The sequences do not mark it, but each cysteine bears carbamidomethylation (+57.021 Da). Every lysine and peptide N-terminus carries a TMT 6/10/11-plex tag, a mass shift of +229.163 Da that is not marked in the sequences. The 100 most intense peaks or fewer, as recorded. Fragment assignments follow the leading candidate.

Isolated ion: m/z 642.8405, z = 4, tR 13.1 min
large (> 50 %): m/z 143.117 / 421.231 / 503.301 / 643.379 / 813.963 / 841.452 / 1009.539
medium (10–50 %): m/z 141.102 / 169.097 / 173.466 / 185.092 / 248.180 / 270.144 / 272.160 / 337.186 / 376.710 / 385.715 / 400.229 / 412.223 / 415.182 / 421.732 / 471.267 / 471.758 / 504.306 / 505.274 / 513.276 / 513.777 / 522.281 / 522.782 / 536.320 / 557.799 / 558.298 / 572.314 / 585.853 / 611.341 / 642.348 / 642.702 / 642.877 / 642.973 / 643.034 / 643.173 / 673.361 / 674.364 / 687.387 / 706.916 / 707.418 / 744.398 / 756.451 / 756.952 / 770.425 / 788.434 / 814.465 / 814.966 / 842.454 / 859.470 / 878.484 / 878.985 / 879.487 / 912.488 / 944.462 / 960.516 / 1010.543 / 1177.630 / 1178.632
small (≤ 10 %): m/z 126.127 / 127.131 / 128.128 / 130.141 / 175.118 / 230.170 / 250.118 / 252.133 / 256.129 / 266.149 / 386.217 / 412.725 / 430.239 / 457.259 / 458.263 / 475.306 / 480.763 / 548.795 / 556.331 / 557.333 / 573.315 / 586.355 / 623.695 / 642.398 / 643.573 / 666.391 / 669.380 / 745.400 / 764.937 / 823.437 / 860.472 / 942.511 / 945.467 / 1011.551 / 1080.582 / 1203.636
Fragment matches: tag reporter (126.127), tag reporter (127.131), tag reporter (128.128), tag reporter (130.141), PA-CO internal (141.102), PA internal (169.097), y1 (175.118), PS internal (185.092), tag ion (230.170), TPA-H2O internal (252.133), PAP internal (266.149), TPA internal (270.144), y7++ (337.186), y4 (400.229), y9-H2O++ (412.223), y9-H2O++ iso1 (412.725), y9++ (421.231), y9++ iso1 (421.732), y5 (471.267), a3 (475.306), b3 (503.301), b3 iso1 (504.306), y11++ (505.274), y6 (572.314), y6 iso1 (573.315), b5-H2O (669.380), y7 (673.361), y7 iso1 (674.364), b5 (687.387), y8 (744.398), y8 iso1 (745.400), b6-H2O (770.425), b6 (788.434), y9-H2O (823.437), y9 (841.452), y9 iso1 (842.454), b7 (859.470), b7 iso1 (860.472), y10 (912.488), b8-H2O (942.511), b8 (960.516), y11 (1009.539), y11 iso1 (1010.543), y11 iso2 (1011.551), y12 (1080.582), y13 (1177.630), y13 iso1 (1178.632), b11 (1203.636)
Potential peptides: {"SSVPSTATTAASTPAPAPATTAPAGR": "high"}
Calculated mass: 2567.3394 Da
Mass error: -2.5 ppm
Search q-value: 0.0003
Protein: Uncharacterized protein (CTHT_0009840, G0S0F5)
Location: 224-249
Observed mass: 2567.333 Da

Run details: In terms of species, the sample is from Thermochaetoides thermophila. Experimental condition: strain: CGMCC 3.17990; material: mycelium; medium: CCM medium; time: 3 days growth; temperature: 30, 50 and 55 °C mixed in one TMT set; fraction: 11. Protease used: trypsin. Setup: Q Exactive Plus, HCD.